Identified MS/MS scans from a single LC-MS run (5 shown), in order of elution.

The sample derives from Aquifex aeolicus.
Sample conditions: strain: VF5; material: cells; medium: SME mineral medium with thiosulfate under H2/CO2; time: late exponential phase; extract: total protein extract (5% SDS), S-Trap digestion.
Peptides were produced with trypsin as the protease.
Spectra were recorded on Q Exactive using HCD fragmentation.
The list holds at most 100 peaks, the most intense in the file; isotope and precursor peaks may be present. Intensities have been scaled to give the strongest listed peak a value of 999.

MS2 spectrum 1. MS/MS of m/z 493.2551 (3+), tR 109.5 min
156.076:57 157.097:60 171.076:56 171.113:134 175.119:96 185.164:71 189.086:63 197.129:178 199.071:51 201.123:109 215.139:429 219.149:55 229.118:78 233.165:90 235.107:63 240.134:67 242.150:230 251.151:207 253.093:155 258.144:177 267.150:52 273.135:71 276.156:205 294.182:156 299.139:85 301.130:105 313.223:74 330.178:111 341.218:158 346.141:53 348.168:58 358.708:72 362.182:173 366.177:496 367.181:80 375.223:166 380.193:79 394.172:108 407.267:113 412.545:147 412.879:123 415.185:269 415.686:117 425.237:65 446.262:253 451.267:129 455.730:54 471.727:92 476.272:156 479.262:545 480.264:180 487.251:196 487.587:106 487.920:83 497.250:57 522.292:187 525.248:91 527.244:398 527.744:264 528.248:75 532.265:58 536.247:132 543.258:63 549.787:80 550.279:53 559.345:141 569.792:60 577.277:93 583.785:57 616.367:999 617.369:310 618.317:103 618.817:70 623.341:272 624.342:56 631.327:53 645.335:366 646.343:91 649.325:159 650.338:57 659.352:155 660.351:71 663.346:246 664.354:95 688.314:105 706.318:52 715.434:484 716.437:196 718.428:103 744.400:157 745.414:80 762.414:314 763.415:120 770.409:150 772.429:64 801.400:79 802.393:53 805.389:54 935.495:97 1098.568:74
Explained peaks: 215.139 = a_2, 294.182 = y_2, 330.178 = y_5^2, 362.182 = b_3-H2O, 366.177 = internal-LHD, 367.181 = internal-LHD iso1, 380.193 = b_3, 407.267 = y_3, 412.545 = y_9^3, 412.879 = y_9^3 iso1, 479.262 = internal-LHDL, 480.264 = internal-LHDL iso1, 487.251 = precursor-H2O^3, 487.587 = precursor-H2O^3 iso1, 487.920 = precursor-H2O^3 iso2, 522.292 = y_4, 525.248 = b_4-H2O, 527.244 = b_8-H2O^2, 527.744 = b_8-H2O^2 iso1, 528.248 = b_8-H2O^2 iso2, 536.247 = b_8^2, 543.258 = b_4, 549.787 = y_8^2, 577.277 = internal-IHYY, 583.785 = b_9-H2O^2, 618.317 = y_9^2, 618.817 = y_9^2 iso1, 659.352 = y_5, 660.351 = y_5 iso1, 688.314 = b_5-H2O, 706.318 = b_5, 772.429 = y_6, 801.400 = b_6-H2O, 935.495 = y_7, 1098.568 = y_8
Peptide matches:
1) EIHYYLHDLFK (firm)

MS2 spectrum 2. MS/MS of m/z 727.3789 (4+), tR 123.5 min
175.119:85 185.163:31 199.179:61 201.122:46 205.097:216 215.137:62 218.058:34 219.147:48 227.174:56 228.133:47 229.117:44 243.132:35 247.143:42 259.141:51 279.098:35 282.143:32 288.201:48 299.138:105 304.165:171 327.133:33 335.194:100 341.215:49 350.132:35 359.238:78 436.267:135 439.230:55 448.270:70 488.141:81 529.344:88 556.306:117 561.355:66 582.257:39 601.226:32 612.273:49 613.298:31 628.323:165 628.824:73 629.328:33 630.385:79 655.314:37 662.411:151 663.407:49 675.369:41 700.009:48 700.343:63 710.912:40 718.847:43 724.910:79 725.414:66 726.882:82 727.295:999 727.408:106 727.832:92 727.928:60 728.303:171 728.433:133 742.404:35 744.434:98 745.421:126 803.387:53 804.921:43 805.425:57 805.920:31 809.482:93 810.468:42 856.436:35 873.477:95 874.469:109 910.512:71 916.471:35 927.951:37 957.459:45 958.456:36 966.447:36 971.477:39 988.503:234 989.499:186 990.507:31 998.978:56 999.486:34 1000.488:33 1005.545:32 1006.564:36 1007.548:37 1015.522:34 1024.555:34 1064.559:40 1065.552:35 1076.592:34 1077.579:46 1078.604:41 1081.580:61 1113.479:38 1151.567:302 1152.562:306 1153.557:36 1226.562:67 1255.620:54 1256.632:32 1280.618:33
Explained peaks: 335.194 = y_3, 436.267 = b_4, 448.270 = y_4, 561.355 = y_5, 628.323 = b_17^3, 662.411 = y_6, 675.369 = b_12^2, 700.009 = b_19^3, 700.343 = b_19^3 iso1, 724.910 = b_13^2, 725.414 = b_13^2 iso1, 804.921 = b_14^2, 805.425 = b_14^2 iso1, 805.920 = b_14^2 iso2, 809.482 = y_7, 910.512 = y_8, 998.978 = b_18^2, 999.486 = b_18^2 iso1, 1006.564 = y_9-H2O, 1007.548 = y_9-NH3, 1024.555 = y_9, 1064.559 = y_10-NH3, 1081.580 = y_10, 1280.618 = y_12-H2O
Peptide matches:
1) KGIHPELKPTTFVC(cam)GC(cam)GNTFTLLSTK (firm)

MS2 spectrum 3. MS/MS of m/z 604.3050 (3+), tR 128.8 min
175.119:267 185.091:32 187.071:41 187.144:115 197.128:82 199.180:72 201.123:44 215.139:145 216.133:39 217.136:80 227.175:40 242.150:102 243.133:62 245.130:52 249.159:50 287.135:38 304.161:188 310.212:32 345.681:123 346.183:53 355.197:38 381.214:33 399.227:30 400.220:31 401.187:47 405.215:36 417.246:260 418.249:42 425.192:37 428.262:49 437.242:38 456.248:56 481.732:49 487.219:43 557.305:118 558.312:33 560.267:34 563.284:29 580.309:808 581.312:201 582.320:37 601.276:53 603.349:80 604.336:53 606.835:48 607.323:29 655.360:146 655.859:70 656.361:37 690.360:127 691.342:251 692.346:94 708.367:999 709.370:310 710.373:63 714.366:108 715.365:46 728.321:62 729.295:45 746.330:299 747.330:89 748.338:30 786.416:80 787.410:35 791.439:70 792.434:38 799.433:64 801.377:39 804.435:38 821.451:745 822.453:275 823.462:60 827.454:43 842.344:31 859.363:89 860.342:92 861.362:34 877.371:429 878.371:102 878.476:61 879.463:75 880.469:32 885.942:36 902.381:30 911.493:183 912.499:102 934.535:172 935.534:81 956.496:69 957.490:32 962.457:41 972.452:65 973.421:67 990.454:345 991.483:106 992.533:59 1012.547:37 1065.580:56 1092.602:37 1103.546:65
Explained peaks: 175.119 = y_1, 187.071 = internal-GE, 199.180 = internal-LL-CO, 215.139 = internal-LE-CO, 216.133 = b_2, 217.136 = internal-ML-CO, 227.175 = internal-LL, 242.150 = internal-LQ, 243.133 = internal-LE, 245.130 = internal-ML, 287.135 = y_2-NH3, 304.161 = y_2, 345.681 = y_5-H2O^2, 346.183 = y_5-H2O^2 iso1, 400.220 = y_3-NH3, 405.215 = internal-LQY, 417.246 = y_3, 418.249 = y_3 iso1, 487.219 = b_9-NH3^2, 560.267 = b_5, 563.284 = y_4-NH3, 580.309 = y_4, 581.312 = y_4 iso1, 582.320 = y_4 iso2, 690.360 = y_5-H2O, 691.342 = y_5-NH3, 692.346 = y_5-NH3 iso1, 708.367 = y_5, 709.370 = y_5 iso1, 710.373 = y_5 iso2, 728.321 = b_7-H2O, 746.330 = b_7, 747.330 = b_7 iso1, 748.338 = b_7 iso2, 821.451 = y_6, 822.453 = y_6 iso1, 823.462 = y_6 iso2, 859.363 = b_8-H2O, 860.342 = b_8-NH3, 877.371 = b_8, 878.371 = b_8 iso1, 934.535 = y_7, 935.534 = y_7 iso1, 962.457 = a_9, 972.452 = b_9-H2O, 973.421 = b_9-NH3, 990.454 = b_9, 1065.580 = y_8, 1103.546 = b_10
Peptide matches:
1) SKENTGEMLLQYLER (firm)
Further peaks fit a co-eluting peptide: KEDEVLLEFPSLTPEKPLGDR (4+, m/z 603.82): 557.305 = y_5, 714.366 = b_6, 827.454 = b_7, 911.493 = y_8, 956.496 = b_8, 1012.547 = y_9

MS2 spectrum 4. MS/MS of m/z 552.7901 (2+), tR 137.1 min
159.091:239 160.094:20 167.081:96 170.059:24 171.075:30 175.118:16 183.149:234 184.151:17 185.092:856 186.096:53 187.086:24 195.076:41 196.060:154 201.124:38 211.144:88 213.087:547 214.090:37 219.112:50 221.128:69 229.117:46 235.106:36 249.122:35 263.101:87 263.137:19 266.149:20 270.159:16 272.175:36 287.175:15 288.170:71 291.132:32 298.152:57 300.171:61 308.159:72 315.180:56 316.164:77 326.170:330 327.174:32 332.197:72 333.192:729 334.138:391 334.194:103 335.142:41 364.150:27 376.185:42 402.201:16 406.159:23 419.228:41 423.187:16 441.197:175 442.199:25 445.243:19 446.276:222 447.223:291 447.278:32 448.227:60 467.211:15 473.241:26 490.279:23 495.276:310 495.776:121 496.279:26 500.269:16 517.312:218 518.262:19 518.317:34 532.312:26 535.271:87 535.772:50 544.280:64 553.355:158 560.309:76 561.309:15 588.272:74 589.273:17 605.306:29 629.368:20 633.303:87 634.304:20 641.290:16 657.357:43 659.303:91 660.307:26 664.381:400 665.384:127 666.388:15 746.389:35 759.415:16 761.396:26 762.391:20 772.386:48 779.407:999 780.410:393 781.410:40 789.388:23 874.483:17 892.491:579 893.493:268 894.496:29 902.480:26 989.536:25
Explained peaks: 159.091 = immonium W, 160.094 = immonium W iso1, 183.149 = internal-PL-CO, 184.151 = internal-PL-CO iso1, 185.092 = a_2, 186.096 = a_2 iso1, 195.076 = b_2-H2O, 201.124 = internal-LD-CO, 211.144 = internal-PL, 213.087 = b_2, 214.090 = b_2 iso1, 219.112 = internal-FA, 229.117 = internal-LD, 235.106 = internal-DF-CO, 263.101 = internal-DF, 272.175 = internal-LW-CO, 300.171 = internal-LW, 308.159 = b_3-H2O, 315.180 = y_2-H2O, 316.164 = y_2-NH3, 326.170 = b_3, 327.174 = b_3 iso1, 332.197 = internal-FAL, 333.192 = y_2, 334.138 = internal-DFA, 334.194 = y_2 iso1, 335.142 = internal-DFA iso1, 376.185 = internal-LDF, 423.187 = b_4-H2O, 441.197 = b_4, 442.199 = b_4 iso1, 446.276 = y_3, 447.223 = internal-LDFA, 447.278 = y_3 iso1, 448.227 = internal-LDFA iso1, 473.241 = internal-PLDF, 495.276 = y_8^2, 495.776 = y_8^2 iso1, 496.279 = y_8^2 iso2, 517.312 = y_4, 518.317 = y_4 iso1, 544.280 = precursor-NH3^2, 588.272 = b_5, 589.273 = b_5 iso1, 641.290 = b_6-H2O, 657.357 = internal-PLDFAL, 659.303 = b_6, 660.307 = b_6 iso1, 664.381 = y_5, 665.384 = y_5 iso1, 666.388 = y_5 iso2, 761.396 = y_6-H2O, 772.386 = b_7, 779.407 = y_6, 780.410 = y_6 iso1, 781.410 = y_6 iso2, 874.483 = y_7-H2O, 892.491 = y_7, 893.493 = y_7 iso1, 894.496 = y_7 iso2, 989.536 = y_8
Peptide matches:
1) DPLDFALWK (firm)

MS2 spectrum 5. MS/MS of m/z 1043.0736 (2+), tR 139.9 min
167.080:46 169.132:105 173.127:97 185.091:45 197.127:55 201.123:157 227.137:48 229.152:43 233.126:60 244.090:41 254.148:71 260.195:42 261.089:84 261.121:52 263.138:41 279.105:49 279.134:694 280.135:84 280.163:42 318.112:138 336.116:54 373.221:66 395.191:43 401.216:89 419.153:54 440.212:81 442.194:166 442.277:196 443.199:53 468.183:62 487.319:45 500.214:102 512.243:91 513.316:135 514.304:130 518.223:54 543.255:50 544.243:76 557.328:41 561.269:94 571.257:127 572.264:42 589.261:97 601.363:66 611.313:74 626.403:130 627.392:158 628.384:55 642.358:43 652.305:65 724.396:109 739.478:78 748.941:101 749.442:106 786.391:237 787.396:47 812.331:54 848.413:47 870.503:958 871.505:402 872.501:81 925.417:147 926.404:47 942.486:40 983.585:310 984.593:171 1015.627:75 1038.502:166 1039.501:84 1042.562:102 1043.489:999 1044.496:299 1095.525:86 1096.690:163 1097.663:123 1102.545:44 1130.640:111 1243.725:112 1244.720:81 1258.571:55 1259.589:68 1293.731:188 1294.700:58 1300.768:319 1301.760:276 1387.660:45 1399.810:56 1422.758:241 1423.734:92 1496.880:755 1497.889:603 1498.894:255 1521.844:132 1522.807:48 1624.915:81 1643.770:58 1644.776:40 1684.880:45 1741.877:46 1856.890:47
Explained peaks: 173.127 = a_2, 201.123 = b_2, 254.148 = internal-PVG, 260.195 = y_2, 318.112 = internal-MEG, 401.216 = internal-PVGF, 487.319 = y_4, 500.214 = b_5-H2O, 512.243 = internal-PTANQ, 518.223 = b_5, 561.269 = a_6, 571.257 = b_6-H2O, 572.264 = b_6-H2O iso1, 589.261 = b_6, 601.363 = y_5, 611.313 = internal-PTANQV, 642.358 = y_12-NH3^2, 748.941 = y_14^2, 749.442 = y_14^2 iso1, 870.503 = y_8, 871.505 = y_8 iso1, 872.501 = y_8 iso2, 983.585 = y_9, 984.593 = y_9 iso1, 1096.690 = y_10, 1102.545 = b_11, 1243.725 = y_11, 1244.720 = y_11 iso1, 1294.700 = b_13-H2O, 1300.768 = y_12, 1301.760 = y_12 iso1, 1399.810 = y_13, 1496.880 = y_14, 1497.889 = y_14 iso1, 1498.894 = y_14 iso2, 1624.915 = y_16
Peptide matches:
1) SLMEGAPVGFLLPTANQVIK (firm)